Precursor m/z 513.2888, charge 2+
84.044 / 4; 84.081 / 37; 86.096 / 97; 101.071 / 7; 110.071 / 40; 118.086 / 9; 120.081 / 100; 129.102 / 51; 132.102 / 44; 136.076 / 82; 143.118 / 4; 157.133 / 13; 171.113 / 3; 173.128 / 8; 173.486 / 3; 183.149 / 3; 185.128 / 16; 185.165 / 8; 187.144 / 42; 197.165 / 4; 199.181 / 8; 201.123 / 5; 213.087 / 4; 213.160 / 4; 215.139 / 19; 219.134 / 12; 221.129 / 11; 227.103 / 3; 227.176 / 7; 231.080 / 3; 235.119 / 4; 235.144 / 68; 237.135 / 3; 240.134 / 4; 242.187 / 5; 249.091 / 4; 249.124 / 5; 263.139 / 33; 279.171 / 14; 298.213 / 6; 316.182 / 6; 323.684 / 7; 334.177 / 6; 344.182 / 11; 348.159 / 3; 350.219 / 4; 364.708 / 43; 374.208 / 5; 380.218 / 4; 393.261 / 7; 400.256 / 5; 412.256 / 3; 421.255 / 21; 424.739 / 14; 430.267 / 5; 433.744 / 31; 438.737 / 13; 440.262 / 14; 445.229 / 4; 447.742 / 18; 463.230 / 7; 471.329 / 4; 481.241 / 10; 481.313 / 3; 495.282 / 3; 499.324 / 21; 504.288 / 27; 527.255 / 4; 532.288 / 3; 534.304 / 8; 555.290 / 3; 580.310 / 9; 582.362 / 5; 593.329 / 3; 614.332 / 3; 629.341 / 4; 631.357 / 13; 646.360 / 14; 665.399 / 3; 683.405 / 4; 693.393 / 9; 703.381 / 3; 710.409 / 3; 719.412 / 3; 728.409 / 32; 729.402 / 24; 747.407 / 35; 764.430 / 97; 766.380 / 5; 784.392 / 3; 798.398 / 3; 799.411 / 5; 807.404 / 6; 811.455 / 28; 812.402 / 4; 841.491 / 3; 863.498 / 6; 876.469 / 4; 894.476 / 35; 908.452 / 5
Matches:
1. KIGTVM[Oxidation]TFL (confidence 99%)
Modified residues: oxidation on M6; Precursor error: +0.3 ppm; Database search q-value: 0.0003
Peak labels:
120.081 → F immonium
86.096 → L/I immonium
132.102 → y1+
84.081 → K-NH3 immonium
894.476 → b8+
747.407 → b7+
504.288 → parent-H2O++
729.402 → b7-H2O+
499.324 → b5+
447.742 → b8++
279.171 → y2+
646.360 → b6+
438.737 → b8-H2O++
323.684 → b6++
400.256 → b4+
242.187 → b2+
374.208 → b7++
766.380 → y7-H2O+
582.362 → b6-CH4SO+
380.218 → y3+
683.405 → b7-CH4SO+
471.329 → a5+
527.255 → y4+
876.469 → b8-H2O+
481.313 → b5-H2O+
784.392 → y7+
348.159 → TVM[Oxidation] internal
719.412 → a7+
Likely also present: YVALVHPDL (2+, m/z 513.79): b2+ 263.139, b3+ 334.177, y3+ 344.182, y4+ 481.241, y5+ 580.310, y6+ 693.393, y7+ 764.430, y8+ 863.498

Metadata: Biological source: Homo sapiens. Recorded for this sample: run type: fraction series; strain: SK-N-MC expressing HLA-A*02:01; material: cells; health: Ewing sarcoma; treatment: interferon gamma; dose: 100 IU/mL; time: 24 h; extract: HLA class I peptides (bb7.2 immunoprecipitation); fraction: 2. The spectra come from peptides that were not subjected to protease digestion. Acquisition: HCD on Orbitrap Fusion.